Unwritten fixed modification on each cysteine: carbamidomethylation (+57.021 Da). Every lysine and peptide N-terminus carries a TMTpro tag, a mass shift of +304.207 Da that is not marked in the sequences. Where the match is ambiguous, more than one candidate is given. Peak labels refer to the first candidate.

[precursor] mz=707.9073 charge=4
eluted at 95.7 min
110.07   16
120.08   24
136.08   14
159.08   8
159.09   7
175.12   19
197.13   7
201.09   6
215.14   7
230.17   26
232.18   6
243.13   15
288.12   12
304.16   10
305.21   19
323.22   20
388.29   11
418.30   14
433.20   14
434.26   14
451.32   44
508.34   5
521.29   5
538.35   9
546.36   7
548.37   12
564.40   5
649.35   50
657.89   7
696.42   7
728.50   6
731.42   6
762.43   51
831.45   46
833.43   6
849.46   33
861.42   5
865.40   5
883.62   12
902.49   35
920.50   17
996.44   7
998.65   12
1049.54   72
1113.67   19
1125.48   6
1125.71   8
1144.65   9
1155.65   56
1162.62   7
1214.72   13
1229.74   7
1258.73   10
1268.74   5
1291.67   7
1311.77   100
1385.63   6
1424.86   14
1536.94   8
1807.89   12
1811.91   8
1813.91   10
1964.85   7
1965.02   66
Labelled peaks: y1 (451.32), y2 (883.62), y3 (998.65), y4 (1113.67), y5 (1214.72), y6 (1311.77), y7 (1424.86), b1 (434.26), b2 (521.29), b3 (649.35), b4 (762.43), b5 (849.46), b6 (920.50), b7 (1049.54), b8 (1162.62), b9 (1291.67), b5-H2O (831.45), b6-H2O (902.49), internal-SA (159.08), internal-AE (201.09), internal-EI-CO (215.14), internal-EI (243.13), internal-SAE (288.12), tag ion (305.21)
Interpretation: ESQISAEIELLPTN[Deamidated]DKK
Posterior probability: 99%
Error: +0.0 ppm; Explained intensity: 56%; Bonds covered: 16 of 16; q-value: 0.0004; From protein: AP-2 complex subunit mu (Ap2m1, P84091); Position in protein: 363-379; Organism: Mus musculus; Neutral mass: 2827.600 Da; Stretches of unproven order: none

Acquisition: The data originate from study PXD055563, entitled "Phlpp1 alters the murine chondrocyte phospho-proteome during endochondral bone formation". Material from Mus musculus was analysed. The sample: material: chondrocytes; extract: total protein (unenriched); fraction: 10. Digestion: trypsin. Note that the instrument was Orbitrap Fusion Lumos.